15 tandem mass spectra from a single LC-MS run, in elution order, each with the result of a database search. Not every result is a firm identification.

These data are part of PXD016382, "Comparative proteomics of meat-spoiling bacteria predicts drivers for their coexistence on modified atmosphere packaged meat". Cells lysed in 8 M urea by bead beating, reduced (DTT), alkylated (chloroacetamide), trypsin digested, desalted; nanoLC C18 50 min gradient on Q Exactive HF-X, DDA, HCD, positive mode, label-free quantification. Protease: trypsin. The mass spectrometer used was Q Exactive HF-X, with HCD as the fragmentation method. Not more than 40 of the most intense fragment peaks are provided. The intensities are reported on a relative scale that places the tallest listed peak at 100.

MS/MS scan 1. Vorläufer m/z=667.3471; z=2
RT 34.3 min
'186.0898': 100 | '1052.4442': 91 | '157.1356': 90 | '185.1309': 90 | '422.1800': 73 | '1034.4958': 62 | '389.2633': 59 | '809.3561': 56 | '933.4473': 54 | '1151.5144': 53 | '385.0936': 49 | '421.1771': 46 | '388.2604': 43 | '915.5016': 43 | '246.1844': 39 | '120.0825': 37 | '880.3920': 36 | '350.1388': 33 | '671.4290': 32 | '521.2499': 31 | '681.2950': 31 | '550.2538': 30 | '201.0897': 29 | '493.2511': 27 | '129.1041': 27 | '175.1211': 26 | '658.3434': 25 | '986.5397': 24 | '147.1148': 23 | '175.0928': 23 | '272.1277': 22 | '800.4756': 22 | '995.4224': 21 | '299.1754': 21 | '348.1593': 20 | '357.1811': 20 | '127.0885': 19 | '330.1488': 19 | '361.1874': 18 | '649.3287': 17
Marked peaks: y1 +R at 175.1211, y6 at 671.4290, y7 +E at 800.4756, y8 +N(+0.98) at 915.5016, y9 +A at 986.5397, b2 +EA at 201.0897, b3 +F at 348.1593, b3-H2O at 330.1488, prec-H2O^2 at 658.3434, imm. F at 120.0825
ID: EAFAN(+0.98)EGPTLKR
Match confidence: 0.99
Alternatives: nothing close

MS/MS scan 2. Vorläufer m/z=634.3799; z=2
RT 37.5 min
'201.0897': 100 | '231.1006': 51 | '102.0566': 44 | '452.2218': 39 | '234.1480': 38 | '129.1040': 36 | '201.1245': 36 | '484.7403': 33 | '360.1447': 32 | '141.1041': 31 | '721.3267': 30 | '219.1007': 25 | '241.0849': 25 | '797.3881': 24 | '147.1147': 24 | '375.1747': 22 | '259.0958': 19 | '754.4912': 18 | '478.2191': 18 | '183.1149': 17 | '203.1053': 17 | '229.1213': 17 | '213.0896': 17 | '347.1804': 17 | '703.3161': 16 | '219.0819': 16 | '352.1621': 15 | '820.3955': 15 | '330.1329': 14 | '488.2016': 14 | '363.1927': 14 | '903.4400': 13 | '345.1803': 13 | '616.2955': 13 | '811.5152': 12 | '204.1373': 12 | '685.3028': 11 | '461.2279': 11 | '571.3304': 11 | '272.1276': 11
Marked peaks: nothing assigned
ID: no reliable match

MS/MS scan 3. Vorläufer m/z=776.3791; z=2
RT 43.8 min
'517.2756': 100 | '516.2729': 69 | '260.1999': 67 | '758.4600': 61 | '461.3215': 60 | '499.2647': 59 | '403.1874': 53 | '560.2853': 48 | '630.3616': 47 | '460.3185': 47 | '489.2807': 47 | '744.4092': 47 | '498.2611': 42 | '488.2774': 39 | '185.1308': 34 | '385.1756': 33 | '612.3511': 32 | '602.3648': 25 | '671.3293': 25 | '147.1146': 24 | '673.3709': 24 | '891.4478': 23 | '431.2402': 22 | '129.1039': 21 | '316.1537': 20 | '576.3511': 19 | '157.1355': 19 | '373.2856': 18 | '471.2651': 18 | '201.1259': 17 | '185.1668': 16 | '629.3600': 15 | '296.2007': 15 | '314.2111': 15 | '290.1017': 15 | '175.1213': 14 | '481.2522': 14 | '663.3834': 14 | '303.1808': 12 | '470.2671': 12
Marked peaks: y1 +R at 175.1213, y2 +Q at 303.1808, y3 +Q at 431.2402, y4 +E at 560.2853, y5 +I at 673.3709, y6 +A at 744.4092, y7 +M(+15.99) at 891.4478, b2 +LA at 185.1308, a2 at 157.1355
ID: LASSDWM(+15.99)AIEQQR selected as M+1
Match confidence: 0.99
Alternatives: nothing close

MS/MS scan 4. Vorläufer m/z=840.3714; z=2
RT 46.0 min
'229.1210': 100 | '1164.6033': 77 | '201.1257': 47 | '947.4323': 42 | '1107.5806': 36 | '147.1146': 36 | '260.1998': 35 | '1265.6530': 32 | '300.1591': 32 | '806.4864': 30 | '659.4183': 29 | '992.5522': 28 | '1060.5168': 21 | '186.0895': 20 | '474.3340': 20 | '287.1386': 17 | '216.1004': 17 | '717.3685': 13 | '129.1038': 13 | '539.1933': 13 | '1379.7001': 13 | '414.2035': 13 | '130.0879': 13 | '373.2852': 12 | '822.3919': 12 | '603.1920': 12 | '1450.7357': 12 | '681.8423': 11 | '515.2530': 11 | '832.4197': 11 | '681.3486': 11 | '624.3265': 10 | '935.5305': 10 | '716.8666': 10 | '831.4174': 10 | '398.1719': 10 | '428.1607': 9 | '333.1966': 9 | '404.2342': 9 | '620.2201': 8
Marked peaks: y1 +K at 147.1146, y2 +W at 333.1966, y3 +A at 404.2342, y9 at 947.4323, y10 +I at 1060.5168, b6 at 620.2201, y1-H2O at 129.1038, y1-NH3 at 130.0879, b6-NH3 at 603.1920
ID: N(-17.03)GGNFM(+15.99)IGGDDAQAWK
Match confidence: 0.20
Alternatives: NGGN(-17.03)FM(+15.99)IGGDDAQAWK 0.20
Same sequence; the site is what is uncertain.

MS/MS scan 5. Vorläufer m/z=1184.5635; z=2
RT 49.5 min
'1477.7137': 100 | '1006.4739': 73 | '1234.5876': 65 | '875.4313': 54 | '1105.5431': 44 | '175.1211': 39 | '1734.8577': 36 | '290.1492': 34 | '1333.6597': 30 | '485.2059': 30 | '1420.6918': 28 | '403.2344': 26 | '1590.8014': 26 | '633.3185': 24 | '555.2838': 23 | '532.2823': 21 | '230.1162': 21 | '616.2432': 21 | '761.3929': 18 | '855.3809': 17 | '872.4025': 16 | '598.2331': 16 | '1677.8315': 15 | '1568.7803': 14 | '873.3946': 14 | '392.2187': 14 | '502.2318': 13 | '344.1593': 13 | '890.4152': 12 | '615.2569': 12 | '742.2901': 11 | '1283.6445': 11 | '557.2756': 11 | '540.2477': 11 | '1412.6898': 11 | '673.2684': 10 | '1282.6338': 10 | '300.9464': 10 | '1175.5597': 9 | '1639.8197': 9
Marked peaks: y1 +R at 175.1211, y2 +D at 290.1492, y3 +I at 403.2344, y4 +E at 532.2823, y6 +QT at 761.3929, y7 +N at 875.4313, y8 +M at 1006.4739, y9 +V at 1105.5431, y10 +E at 1234.5876, y11 +V at 1333.6597, y12 +S at 1420.6918, y13 +G at 1477.7137, y14 +L at 1590.8014, y15 +S at 1677.8315, y16 +G at 1734.8577, b5 at 502.2318, b9 at 890.4152, b5-NH3 at 485.2059, b6-H2O at 615.2569, b6-NH3 at 616.2432, b7-NH3 at 673.2684, b9-H2O at 872.4025, b9-NH3 at 873.3946, prec-NH3^2 at 1175.5597, int TQ at 230.1162, int TQN at 344.1593
ID: GTTQNMGSLGSVEVMNQTEIDR selected as M+1
Match confidence: 0.99
Alternatives: nothing close

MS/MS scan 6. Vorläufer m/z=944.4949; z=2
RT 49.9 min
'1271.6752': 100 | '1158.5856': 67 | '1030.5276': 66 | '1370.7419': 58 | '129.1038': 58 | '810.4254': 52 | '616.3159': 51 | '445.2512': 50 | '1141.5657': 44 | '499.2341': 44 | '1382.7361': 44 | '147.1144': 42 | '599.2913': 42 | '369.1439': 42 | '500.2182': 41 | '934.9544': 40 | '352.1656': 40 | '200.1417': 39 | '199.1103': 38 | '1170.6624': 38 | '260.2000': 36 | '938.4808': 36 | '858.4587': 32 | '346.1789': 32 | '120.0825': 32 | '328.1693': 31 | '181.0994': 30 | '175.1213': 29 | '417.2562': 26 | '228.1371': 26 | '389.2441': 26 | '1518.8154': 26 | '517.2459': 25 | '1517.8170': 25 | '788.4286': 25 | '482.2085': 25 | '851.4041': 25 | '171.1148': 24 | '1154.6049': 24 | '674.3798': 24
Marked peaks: y1 +K at 147.1144, y2 +I at 260.2000, y3 +E at 389.2441, y6 +GDI at 674.3798, y7 +N at 788.4286, y9 +NQ at 1030.5276, y10 +Q at 1158.5856, y11 +I at 1271.6752, y12 +V at 1370.7419, y13 +F at 1517.8170, y15^2 +PT at 858.4587, b5 at 517.2459, b6 +V at 616.3159, y1-H2O at 129.1038, y10-NH3 at 1141.5657, b4-H2O at 352.1656, b5-H2O at 499.2341, b5-NH3 at 500.2182, b6-NH3 at 599.2913, int PT-CO at 171.1148, int PT-H2O at 181.0994, int PT at 199.1103, int PTF-H2O at 328.1693, int PTF at 346.1789, int PTFV at 445.2512, imm. F at 120.0825, y13 13C at 1518.8154
ID: GNPTFVIQNQNGDIEIK selected as M+1
Match confidence: 0.99
Alternatives: nothing close

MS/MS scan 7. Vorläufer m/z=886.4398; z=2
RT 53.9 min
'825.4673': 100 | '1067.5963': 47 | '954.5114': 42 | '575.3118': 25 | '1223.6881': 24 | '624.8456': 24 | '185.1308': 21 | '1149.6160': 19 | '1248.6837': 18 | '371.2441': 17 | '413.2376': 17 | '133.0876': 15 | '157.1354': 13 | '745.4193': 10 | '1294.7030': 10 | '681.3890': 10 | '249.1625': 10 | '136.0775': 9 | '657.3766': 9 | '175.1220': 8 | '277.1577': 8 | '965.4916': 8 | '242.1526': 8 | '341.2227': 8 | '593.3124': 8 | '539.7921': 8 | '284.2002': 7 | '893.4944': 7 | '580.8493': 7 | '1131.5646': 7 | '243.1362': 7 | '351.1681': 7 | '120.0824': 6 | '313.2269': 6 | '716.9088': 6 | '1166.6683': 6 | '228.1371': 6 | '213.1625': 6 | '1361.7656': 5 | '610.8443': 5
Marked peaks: nothing assigned
ID: no reliable match

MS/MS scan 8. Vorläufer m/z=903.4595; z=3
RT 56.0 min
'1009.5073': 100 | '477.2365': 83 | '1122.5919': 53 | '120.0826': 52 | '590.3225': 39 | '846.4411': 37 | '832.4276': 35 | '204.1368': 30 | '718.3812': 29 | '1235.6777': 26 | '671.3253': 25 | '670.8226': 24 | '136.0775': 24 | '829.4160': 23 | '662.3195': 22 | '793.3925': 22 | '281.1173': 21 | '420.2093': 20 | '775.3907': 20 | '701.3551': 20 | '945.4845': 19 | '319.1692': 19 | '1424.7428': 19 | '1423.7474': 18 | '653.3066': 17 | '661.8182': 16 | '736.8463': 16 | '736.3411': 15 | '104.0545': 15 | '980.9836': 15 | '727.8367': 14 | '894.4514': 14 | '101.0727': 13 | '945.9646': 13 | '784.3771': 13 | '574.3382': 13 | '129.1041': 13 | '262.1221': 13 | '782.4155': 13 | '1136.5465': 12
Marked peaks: y2 +GK at 204.1368, y4 +TD at 420.2093, y5 +G at 477.2365, y6 +I at 590.3225, y7 +Q at 718.3812, y8 +Q at 846.4411, y9 +Y at 1009.5073, y10 +L at 1122.5919, y11 +L at 1235.6777, y13 +GM at 1423.7474, b8 at 793.3925, b11 +TQN at 1136.5465, b13^2 +FG at 670.8226, b14^2 +M at 736.3411, y1-H2O at 129.1041, y7-NH3 at 701.3551, y8-NH3 at 829.4160, b13-H2O^2 at 661.8182, b14-NH3^2 at 727.8367, b15-NH3^2 at 784.3771, int NF at 262.1221, imm. Q at 101.0727, imm. M at 104.0545, imm. F at 120.0826, imm. Y at 136.0775, b13-H2O^2 13C at 662.3195, b13^2 13C at 671.3253, b14^2 13C at 736.8463, y13 13C at 1424.7428
ID: EIHSAGPTTQNFGMLLYQQIGTDGK selected as M+2
Match confidence: 0.99
Alternatives: nothing close

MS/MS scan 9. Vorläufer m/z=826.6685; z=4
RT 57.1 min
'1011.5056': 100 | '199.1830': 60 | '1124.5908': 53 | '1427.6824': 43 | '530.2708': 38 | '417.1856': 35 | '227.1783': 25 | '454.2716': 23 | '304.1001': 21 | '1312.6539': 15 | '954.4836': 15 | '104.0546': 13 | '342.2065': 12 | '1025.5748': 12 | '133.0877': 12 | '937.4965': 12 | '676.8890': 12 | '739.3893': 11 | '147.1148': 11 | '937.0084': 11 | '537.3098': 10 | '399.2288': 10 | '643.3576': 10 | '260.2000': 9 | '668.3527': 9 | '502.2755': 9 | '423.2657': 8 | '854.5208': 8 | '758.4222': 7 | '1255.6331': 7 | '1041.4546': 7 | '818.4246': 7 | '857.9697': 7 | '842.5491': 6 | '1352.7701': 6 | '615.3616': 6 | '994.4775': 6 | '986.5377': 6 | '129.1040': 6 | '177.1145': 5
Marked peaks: y8 at 854.5208, y13 at 1352.7701, y13^2 at 676.8890, y14^2 +Y at 758.4222, y16^2 +AQ at 857.9697, y18^2 +SA at 937.0084, y19^2 +V at 986.5377, b9 at 1041.4546, imm. M at 104.0546
ID: MDVHNVDMVMSAVSAAQYPTDGKPEIALVGR selected as M+2
Match confidence: 0.60
Alternatives: nothing close

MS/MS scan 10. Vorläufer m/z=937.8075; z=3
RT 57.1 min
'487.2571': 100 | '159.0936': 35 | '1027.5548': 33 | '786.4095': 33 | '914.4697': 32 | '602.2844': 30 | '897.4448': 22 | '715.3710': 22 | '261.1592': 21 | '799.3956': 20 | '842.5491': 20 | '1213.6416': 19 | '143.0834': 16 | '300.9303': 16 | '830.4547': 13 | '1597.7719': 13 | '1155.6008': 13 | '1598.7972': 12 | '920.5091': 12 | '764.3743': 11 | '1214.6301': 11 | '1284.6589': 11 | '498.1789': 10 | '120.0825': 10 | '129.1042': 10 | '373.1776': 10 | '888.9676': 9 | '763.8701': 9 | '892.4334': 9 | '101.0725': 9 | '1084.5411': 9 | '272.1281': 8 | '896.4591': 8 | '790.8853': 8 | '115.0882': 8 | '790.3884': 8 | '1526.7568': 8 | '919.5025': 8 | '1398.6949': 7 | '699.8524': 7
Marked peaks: y2 +NK at 261.1592, y4 +PE at 487.2571, y5 +D at 602.2844, y6 +I at 715.3710, y7 +A at 786.4095, y8 +Q at 914.4697, y9 +L at 1027.5548, y10 +W at 1213.6416, b2 +AA at 143.0834, b3 +E at 272.1281, b4 +T at 373.1776, b11 at 1155.6008, b13 +NE at 1398.6949, b13^2 at 699.8524, b14 +Q at 1526.7568, b14^2 at 763.8701, b15 +A at 1597.7719, b15^2 at 799.3956, b16^2 +W at 892.4334, y1-H2O at 129.1042, y8-H2O at 896.4591, y8-NH3 at 897.4448, b15-H2O^2 at 790.3884, b15-NH3^2 at 790.8853, a2 at 115.0882, imm. Q at 101.0725, imm. F at 120.0825, imm. W at 159.0936, b14^2 13C at 764.3743
ID: AAETFQSVHIANEQAWLQAIDPENK selected as M+1
Match confidence: 0.99
Alternatives: nothing close

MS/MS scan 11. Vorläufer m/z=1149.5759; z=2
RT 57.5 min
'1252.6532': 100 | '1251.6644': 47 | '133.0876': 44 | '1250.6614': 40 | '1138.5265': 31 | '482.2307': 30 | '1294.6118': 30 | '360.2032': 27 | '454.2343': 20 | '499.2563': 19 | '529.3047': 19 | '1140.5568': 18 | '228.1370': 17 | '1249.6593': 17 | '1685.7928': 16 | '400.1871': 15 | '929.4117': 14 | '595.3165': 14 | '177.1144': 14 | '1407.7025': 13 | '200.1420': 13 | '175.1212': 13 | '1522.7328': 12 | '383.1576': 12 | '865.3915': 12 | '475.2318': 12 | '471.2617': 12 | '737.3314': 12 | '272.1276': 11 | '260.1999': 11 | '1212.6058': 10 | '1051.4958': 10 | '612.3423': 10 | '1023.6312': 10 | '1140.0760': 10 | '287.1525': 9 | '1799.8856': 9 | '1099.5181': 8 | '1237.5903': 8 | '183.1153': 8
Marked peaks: y1 +R at 175.1212, y3 +GQ at 360.2032, y4 +D at 475.2318, y6 +FD at 737.3314, y7 +Q at 865.3915, y9 +SV at 1051.4958, y10 +S at 1138.5265, y11 +V at 1237.5903, y12 +G at 1294.6118, y13 +L at 1407.7025, y14 +D at 1522.7328, y15 +Y at 1685.7928, b2 +QV at 228.1370, b4 +DG at 400.1871, b5 +V at 499.2563, b6 +I at 612.3423, b4-NH3 at 383.1576, b5-NH3 at 482.2307, b6-NH3 at 595.3165, a2 at 200.1420, a5 at 471.2617, prec-NH3^2 at 1140.5568, int VDG at 272.1276
ID: QVDGVIYDLGVSSVQFDDGQR selected as M+1
Match confidence: 0.50
Alternatives: QVDGVLYDLGVSSVQFDDGQR selected as M+1 0.50
Mass alone cannot separate the I and L versions.

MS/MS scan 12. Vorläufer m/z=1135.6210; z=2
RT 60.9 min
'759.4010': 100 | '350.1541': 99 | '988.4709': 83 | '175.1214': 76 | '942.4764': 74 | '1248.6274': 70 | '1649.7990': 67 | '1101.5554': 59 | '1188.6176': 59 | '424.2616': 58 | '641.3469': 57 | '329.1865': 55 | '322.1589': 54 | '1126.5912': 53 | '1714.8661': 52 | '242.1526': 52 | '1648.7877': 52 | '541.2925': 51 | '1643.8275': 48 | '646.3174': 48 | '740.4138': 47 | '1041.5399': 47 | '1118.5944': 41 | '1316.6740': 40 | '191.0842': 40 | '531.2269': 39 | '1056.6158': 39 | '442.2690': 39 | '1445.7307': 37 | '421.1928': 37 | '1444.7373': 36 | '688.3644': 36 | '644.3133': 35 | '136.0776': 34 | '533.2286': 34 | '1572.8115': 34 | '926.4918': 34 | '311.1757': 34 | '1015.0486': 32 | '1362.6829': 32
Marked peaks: y1 +R at 175.1214, y5 at 641.3469, y6 +V at 740.4138, y8 +SD at 942.4764, y9 +V at 1041.5399, y10 +F at 1188.6176, y11 +Q at 1316.6740, y12 +Q at 1444.7373, y13 +Q at 1572.8115, y14 +A at 1643.8275, y15 +A at 1714.8661, b2 +LQ at 242.1526, b3 +S at 329.1865, b4 +L at 442.2690, b3-H2O at 311.1757, b4-H2O at 424.2616, prec-NH3^2 at 1126.5912, y12 13C at 1445.7307
ID: LQSLIAAQQQFVSDVSHELR selected as M+1
Match confidence: 0.99
Alternatives: nothing close

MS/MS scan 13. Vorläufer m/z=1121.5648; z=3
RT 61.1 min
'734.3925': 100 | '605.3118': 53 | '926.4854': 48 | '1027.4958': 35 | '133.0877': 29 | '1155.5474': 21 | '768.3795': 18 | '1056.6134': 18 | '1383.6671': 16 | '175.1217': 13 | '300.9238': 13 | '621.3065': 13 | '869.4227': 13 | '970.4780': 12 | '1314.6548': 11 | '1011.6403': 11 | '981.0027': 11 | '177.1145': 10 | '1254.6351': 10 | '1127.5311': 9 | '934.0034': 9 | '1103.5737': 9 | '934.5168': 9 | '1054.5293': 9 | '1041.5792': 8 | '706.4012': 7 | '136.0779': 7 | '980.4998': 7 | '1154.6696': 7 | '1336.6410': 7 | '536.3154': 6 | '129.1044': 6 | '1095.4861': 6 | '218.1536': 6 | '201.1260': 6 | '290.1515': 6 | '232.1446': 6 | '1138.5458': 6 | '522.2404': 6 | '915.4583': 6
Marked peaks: y1 +R at 175.1217, y2 +D at 290.1515, y5 +PAF at 605.3118, y6 +Y at 768.3795, y7 +T at 869.4227, y8 +T at 970.4780, y9 +G at 1027.4958, y10 +Q at 1155.5474, y11 +V at 1254.6351, y12 +E at 1383.6671, b4 at 522.2404, b5 +V at 621.3065, b6 +L at 734.3925, b9 +PPL at 1041.5792, b10 +L at 1154.6696, b19^2 at 1103.5737, y10-NH3 at 1138.5458, y19-NH3^2 at 1095.4861, b17-H2O^2 at 980.4998, b17-NH3^2 at 981.0027, a6 at 706.4012, int TV at 201.1260, int PPLLD at 536.3154, imm. Y at 136.0779
ID: RSYDVLPPLLDSYEETVEVQGTTYPAFDR selected as M+2
Match confidence: 0.99
Alternatives: nothing close

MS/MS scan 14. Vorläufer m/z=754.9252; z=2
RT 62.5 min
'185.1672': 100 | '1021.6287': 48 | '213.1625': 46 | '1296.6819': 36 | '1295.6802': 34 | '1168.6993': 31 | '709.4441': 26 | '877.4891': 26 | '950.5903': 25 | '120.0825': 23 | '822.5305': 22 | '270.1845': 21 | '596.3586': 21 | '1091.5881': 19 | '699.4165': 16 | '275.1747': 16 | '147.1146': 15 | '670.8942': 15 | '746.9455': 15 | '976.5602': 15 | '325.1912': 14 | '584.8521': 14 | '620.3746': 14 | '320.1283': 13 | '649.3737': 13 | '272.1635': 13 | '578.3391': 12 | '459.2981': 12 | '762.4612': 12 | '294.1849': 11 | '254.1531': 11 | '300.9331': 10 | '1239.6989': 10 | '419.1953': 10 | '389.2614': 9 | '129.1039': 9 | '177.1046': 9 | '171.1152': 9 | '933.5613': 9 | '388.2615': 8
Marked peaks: y1 +K at 147.1146, y2 +F at 294.1849, y5 +NAV at 578.3391, y6 +A at 649.3737, y7 +L at 762.4612, y8 +D at 877.4891, y9 +V at 976.5602, y10 +D at 1091.5881, y12 +GF at 1295.6802, b2 +IV at 213.1625, b3 +G at 270.1845, y1-H2O at 129.1039, a2 at 185.1672, int AV at 171.1152, int GFD at 320.1283, int VGFD at 419.1953, imm. F at 120.0825, y12 13C at 1296.6819
ID: IVGFDVDLANAVFK selected as M+1
Match confidence: 0.99
Alternatives: nothing close

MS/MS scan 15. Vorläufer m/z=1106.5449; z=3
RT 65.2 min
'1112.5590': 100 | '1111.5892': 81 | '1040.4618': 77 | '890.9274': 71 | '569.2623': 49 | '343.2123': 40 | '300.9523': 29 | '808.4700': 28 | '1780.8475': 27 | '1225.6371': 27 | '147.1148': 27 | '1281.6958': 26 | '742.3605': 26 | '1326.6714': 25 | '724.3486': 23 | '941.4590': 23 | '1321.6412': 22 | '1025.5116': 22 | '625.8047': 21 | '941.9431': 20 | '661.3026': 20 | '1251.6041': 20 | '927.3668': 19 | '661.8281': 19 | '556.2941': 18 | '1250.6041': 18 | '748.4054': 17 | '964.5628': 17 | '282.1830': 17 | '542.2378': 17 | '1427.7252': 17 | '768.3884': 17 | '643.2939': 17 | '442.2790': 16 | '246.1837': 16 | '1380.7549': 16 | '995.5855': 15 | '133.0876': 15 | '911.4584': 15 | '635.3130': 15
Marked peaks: y1 +K at 147.1148, y2 +V at 246.1837, y8 at 808.4700, y10 +GV at 964.5628, y18 at 1780.8475, y18^2 at 890.9274, y19^2 +T at 941.4590, b8 at 1040.4618, b9^2 +P at 569.2623, b10 +I at 1250.6041, b10^2 at 625.8047, b11 +A at 1321.6412, b13^2 +LT at 768.3884, int PIA at 282.1830, b10 13C at 1251.6041
ID: DLMHWEDLPIALTPGDSEDTDGVFSGSAIVK selected as M+2
Match confidence: 0.90
Alternatives: nothing close